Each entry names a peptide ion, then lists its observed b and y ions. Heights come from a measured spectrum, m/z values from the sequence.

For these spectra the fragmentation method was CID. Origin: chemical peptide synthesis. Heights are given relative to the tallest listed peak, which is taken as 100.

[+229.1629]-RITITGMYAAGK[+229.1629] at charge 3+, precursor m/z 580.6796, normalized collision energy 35
252.671	1	y3 2+
300.705	1	b3 2+
357.247	1	b4 2+
376.276	16	y1
386.271	2	b1
407.771	2	b5 2+
433.297	60	y2
435.241	3	y6 2+
436.282	18	b6 2+
463.752	2	y7 2+
499.355	2	b2
501.802	53	b7 2+
504.334	67	y3
514.276	2	y8 2+
570.818	3	y9 2+
583.334	15	b8 2+
600.403	2	b3
618.852	100	b9 2+
621.342	4	y10 2+
654.371	54	b10 2+
677.884	1	y11 2+
682.882	11	b11 2+
713.487	4	b4
738.435	14	y5
814.535	2	b5
869.475	1	y6
871.556	8	b6
926.497	2	y7
1002.597	17	b7
1165.660	3	b8
1236.697	1	b9

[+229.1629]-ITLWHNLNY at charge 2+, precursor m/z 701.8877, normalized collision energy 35
296.124	2	y2
343.254	3	b1
440.766	14	b5 2+
444.302	2	b2
480.240	1	y7 2+
497.787	62	b6 2+
523.251	2	y4
554.329	49	b7 2+
557.386	7	b3
611.351	100	b8 2+
660.310	6	y5
743.465	16	b4
846.389	2	y6
880.524	15	b5
994.567	3	b6
1060.521	1	y8
1107.651	2	b7

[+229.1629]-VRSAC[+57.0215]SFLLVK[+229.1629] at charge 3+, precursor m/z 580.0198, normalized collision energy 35
243.174	2	b2 2+
286.690	2	b3 2+
294.718	1	y3 2+
322.208	1	b4 2+
329.239	1	b1
376.276	67	y1
402.223	3	b5 2+
445.739	17	b6 2+
468.310	1	y6 2+
475.344	76	y2
485.340	2	b2
519.274	100	b7 2+
548.325	3	y7 2+
572.372	9	b3
575.816	1	b8 2+
588.428	43	y3
627.360	1	y9 2+
632.358	84	b9 2+
681.892	27	b10 2+
701.512	19	y4
705.410	1	y10 2+
803.440	1	b5
848.581	4	y5
890.472	5	b6
935.613	2	y6
1037.540	14	b7
1150.624	8	b8
1166.681	1	y8
1263.708	2	b9
1362.776	2	b10

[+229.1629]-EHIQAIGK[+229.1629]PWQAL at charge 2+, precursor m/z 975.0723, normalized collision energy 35
331.198	9	y3
359.213	19	b1
461.271	2	b6 2+
486.297	27	y6 2+
496.272	45	b2
517.277	2	y4
571.350	2	y8 2+
609.356	43	b3
614.330	27	y5
668.411	94	b8 2+
670.898	2	y10 2+
716.937	9	b9 2+
727.440	8	y11 2+
737.414	47	b4
795.970	43	y12 2+
808.451	69	b5
809.977	45	b10 2+
874.006	99	b11 2+
909.525	100	b12 2+
921.536	79	b6
978.557	5	b7
1028.609	98	y7
1141.693	41	y8
1212.730	35	y9
1335.815	79	b8
1340.789	36	y10
1453.873	15	y11
1590.932	13	y12
1618.947	2	b10

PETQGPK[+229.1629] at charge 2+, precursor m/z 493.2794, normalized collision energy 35
227.103	27	b2
328.150	22	b3
329.708	3	y4 2+
376.276	10	y1
380.232	23	y5 2+
444.753	4	y6 2+
456.209	25	b4
473.328	70	y2
513.230	11	b5
530.350	100	y3
658.409	24	y4
759.456	53	y5
888.499	2	y6

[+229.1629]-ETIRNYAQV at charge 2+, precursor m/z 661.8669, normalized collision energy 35
246.145	1	y2
317.182	1	y3
359.213	8	b1
365.226	4	b4 2+
422.248	8	b5 2+
460.260	5	b2
503.780	7	b6 2+
539.298	20	b7 2+
573.345	6	b3
594.288	5	y5
603.327	100	b8 2+
729.446	4	b4
750.389	4	y6
843.489	2	b5
863.473	4	y7
964.521	15	y8
1006.552	2	b6
1077.589	10	b7
1205.648	1	b8

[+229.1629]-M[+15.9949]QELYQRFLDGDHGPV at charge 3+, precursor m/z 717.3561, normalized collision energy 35
272.160	1	y3
409.219	1	y4
581.268	6	y6
597.811	3	b7 2+
634.307	2	b3
671.345	2	b8 2+
696.295	100	y7
702.339	11	y12 2+
727.887	1	b9 2+
785.400	13	b10 2+
813.911	1	b11 2+
871.424	7	b12 2+
939.954	8	b13 2+
956.447	3	y9
968.465	8	b14 2+

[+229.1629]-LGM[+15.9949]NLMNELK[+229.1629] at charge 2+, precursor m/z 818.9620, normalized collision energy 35
343.254	43	b1
376.276	100	y1
400.276	15	b2
488.789	9	y6 2+
489.360	85	y2
545.810	4	y7 2+
547.311	17	b3
618.402	38	y3
619.328	19	y8 2+
647.838	11	y9 2+
661.354	17	b4
732.445	47	y4
774.438	45	b5
863.486	45	y5
905.479	19	b6
976.570	26	y6
1019.522	19	b7
1090.613	30	y7
1148.564	49	b8
1237.648	6	y8
1261.648	49	b9
1294.670	32	y9

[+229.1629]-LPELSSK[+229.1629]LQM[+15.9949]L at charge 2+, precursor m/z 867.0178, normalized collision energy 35
343.254	83	b1
569.350	33	b3
663.924	33	b8 2+
695.894	33	y10 2+
727.953	100	b9 2+
769.466	50	b5
801.470	50	b10 2+
1326.840	100	b8
1390.781	83	y10

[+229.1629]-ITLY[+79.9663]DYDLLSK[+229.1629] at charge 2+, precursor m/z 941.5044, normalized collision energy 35
343.254	27	b1
376.276	31	y1
444.302	18	b2
463.308	42	y2
557.386	16	b3
576.392	24	y3
663.315	2	y8 2+
689.476	98	y4
719.857	6	y9 2+
770.381	6	y10 2+
800.416	11	b4
804.503	24	y5
915.443	100	b5
967.566	91	y6
1078.506	14	b6
1082.593	18	y7
1193.533	80	b7
1306.617	20	b8
1325.623	18	y8
1419.701	25	b9
1438.707	20	y9
1506.733	7	b10
1539.755	51	y10

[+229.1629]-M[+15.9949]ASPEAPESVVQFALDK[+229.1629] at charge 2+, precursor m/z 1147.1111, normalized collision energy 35
376.276	46	y1
377.206	9	b1
448.243	7	b2
491.303	12	y2
535.275	20	b3
604.387	14	y3
675.424	24	y4
731.411	2	y11 2+
761.370	24	b5
766.930	2	y12 2+
822.492	25	y5
831.451	2	y13 2+
832.407	34	b6
879.977	3	y14 2+
923.493	2	y15 2+
929.460	1	b7
950.551	21	y6
959.012	2	y16 2+
1049.619	29	y7
1058.503	11	b8
1148.688	2	y8
1235.720	26	y9
1244.603	8	b10
1343.671	11	b11
1364.762	4	y10
1461.815	100	y11
1471.730	9	b12
1532.852	38	y12
1618.798	7	b13
1661.895	3	y13
1689.836	5	b14
1758.948	57	y14
1802.920	5	b15
1845.980	12	y15
1917.017	11	y16
1917.947	28	b16

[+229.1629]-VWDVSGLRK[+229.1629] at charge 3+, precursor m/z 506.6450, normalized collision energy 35
329.239	4	b1
351.745	1	y4 2+
376.276	5	y1
444.795	100	y6 2+
515.318	4	b2
571.830	3	b8 2+
595.348	10	y8 2+
630.345	58	b3
729.413	3	b4
816.445	1	b5
873.467	2	b6

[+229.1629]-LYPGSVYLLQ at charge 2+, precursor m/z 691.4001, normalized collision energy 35
260.160	25	y2
343.254	7	b1
373.245	11	y3
506.318	43	b2
536.308	29	y4
603.370	4	b3
635.376	25	y5
660.392	54	b4
747.424	7	b5
846.492	43	b6
876.483	29	y8
1009.556	39	b7
1039.546	4	y9
1122.640	68	b8
1235.724	100	b9